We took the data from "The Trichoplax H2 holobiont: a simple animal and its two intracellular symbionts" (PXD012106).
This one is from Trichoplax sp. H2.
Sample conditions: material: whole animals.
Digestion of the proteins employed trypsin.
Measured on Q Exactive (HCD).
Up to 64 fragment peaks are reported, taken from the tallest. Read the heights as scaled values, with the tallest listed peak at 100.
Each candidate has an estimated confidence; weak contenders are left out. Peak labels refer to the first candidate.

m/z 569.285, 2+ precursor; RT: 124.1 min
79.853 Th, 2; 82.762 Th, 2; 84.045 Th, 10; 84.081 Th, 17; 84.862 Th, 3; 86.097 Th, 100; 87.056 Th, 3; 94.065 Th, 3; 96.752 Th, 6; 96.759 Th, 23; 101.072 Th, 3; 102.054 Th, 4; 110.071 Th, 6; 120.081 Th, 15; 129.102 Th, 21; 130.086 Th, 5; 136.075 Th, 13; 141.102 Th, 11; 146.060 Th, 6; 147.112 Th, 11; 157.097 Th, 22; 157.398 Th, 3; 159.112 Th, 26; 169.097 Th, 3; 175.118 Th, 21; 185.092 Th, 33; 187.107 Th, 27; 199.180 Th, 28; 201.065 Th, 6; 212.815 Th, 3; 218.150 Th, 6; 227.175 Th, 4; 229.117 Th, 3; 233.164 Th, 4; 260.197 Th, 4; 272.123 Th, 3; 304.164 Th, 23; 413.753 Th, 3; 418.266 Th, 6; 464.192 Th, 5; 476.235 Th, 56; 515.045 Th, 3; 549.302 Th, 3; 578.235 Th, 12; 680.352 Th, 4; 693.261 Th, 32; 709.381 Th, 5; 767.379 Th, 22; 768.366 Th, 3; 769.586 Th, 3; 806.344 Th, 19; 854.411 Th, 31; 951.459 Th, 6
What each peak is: 147.112 -> y1, 218.150 -> y2, 418.266 -> y4, 549.302 -> y5, 680.352 -> y6, 767.379 -> y7, 854.411 -> y8, 951.459 -> y9, 476.235 -> y9++, 187.107 -> b2, 129.102 -> y1-H2O, 130.086 -> y1-NH3, 169.097 -> b2-H2O, 159.112 -> a2, 272.123 -> internal-SPS, 84.081 -> K-NH3 immonium
Matches: {"VSPSSMMTVAK": 0.99}
Modified residues: none; Chemical formula: C47H84N12O16S2; Cleavages seen: 8 of 10; Precursor neutral mass: 1136.555 Da; Order not fixed by the main ion series: V1-S2, T8-V9